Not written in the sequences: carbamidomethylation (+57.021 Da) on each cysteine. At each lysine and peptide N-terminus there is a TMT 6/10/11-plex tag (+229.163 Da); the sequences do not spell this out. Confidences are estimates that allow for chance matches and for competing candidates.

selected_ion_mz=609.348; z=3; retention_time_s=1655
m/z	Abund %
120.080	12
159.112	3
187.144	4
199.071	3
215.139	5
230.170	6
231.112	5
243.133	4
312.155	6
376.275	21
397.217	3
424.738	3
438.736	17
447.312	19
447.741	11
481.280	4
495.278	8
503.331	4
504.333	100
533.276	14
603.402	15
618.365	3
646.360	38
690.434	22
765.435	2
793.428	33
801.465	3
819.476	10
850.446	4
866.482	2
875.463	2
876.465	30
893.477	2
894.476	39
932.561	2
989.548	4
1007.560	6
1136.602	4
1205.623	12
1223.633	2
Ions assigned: 376.275 (y1 +K), 447.312 (y2 +A), 504.333 (y3 +G), 603.402 (y4 +V), 690.434 (y5 +S), 819.476 (y6 +E), 932.561 (y7 +L), 533.276 (b3 +SSE), 646.360 (b4 +I), 793.428 (b5 +F), 894.476 (b6 +T), 1007.560 (b7 +L), 1136.602 (b8 +E), 1223.633 (b9 +S), 801.465 (y6-H2O), 876.465 (b6-H2O), 989.548 (b7-H2O), 1205.623 (b9-H2O), 618.365 (a4), 765.435 (a5), 866.482 (a6), 187.144 (internal TL-CO), 215.139 (internal TL), 243.133 (internal EI), 120.080 (immonium F), 230.170 (intact tag)
Proposed peptides:
1. SSEIFTLESVGAK (0.99)
Theoretical neutral mass: 1825.0239 Da | Cleavages seen: 10 of 12 | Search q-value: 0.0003 | Residues whose order the peaks leave open: S1-E3

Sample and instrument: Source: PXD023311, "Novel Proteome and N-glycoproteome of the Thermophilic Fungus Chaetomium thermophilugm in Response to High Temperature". The origin of the sample is Thermochaetoides thermophila. Recorded for this sample: strain: CGMCC 3.17990; material: mycelium; medium: CCM medium; time: 3 days growth; temperature: 30, 50 and 55 °C mixed in one TMT set; fraction: 4. The digestion used trypsin. Spectra were recorded on Q Exactive Plus using HCD fragmentation.